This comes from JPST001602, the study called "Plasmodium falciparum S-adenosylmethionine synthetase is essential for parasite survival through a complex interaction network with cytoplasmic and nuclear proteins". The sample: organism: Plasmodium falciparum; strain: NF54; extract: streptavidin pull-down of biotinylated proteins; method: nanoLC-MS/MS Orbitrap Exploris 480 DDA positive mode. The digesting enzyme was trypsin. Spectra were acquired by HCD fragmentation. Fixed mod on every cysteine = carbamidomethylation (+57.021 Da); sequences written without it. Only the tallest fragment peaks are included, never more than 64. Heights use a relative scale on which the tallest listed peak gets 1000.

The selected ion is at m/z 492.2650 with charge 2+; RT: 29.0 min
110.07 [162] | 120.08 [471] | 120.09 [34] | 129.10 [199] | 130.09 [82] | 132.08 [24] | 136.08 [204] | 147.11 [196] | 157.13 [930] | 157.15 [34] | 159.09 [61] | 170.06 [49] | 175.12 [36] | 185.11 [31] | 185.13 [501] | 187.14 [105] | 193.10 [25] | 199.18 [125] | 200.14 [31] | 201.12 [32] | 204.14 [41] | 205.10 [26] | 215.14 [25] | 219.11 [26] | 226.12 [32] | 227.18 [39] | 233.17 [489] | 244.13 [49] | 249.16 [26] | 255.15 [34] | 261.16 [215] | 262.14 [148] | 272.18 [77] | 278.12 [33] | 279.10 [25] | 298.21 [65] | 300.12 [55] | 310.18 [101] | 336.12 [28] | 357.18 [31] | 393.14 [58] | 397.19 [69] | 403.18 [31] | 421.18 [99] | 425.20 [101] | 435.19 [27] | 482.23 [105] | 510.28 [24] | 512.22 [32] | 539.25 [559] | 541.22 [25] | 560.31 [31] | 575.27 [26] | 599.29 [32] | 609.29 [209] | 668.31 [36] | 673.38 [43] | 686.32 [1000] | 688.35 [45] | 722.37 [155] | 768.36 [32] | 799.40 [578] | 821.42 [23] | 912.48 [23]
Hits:
1. ALIFGGYDK, 0.99
Modified residues: none
Elemental formula: C47H70N10O13
Calculated monoisotopic mass: 982.5124 Da
Precursor error: +3.1 ppm
Bond coverage: 8 of 8
Observed mass: 982.515 Da
Specificity: one end was not made by the enzyme
Assigned peaks:
| m/z | ion |
|---|---|
| 147.11 | y1 +K |
| 262.14 | y2 +D |
| 425.20 | y3 +Y |
| 482.23 | y4 +G |
| 539.25 | y5 +G |
| 686.32 | y6 +F |
| 799.40 | y7 +I |
| 912.48 | y8 +L |
| 185.13 | b2 +AL |
| 298.21 | b3 +I |
| 129.10 | y1-H2O |
| 130.09 | y1-NH3 |
| 244.13 | y2-H2O |
| 668.31 | y6-H2O |
| 157.13 | a2 |
| 199.18 | internal LI-CO |
| 205.10 | internal FG |
| 227.18 | internal LI |
| 233.17 | internal IF-CO |
| 261.16 | internal IF |
| 278.12 | internal GGY |
| 279.10 | internal YD |
| 336.12 | internal GYD |
| 393.14 | internal GGYD |
| 120.08 | F immonium |
| 136.08 | Y immonium |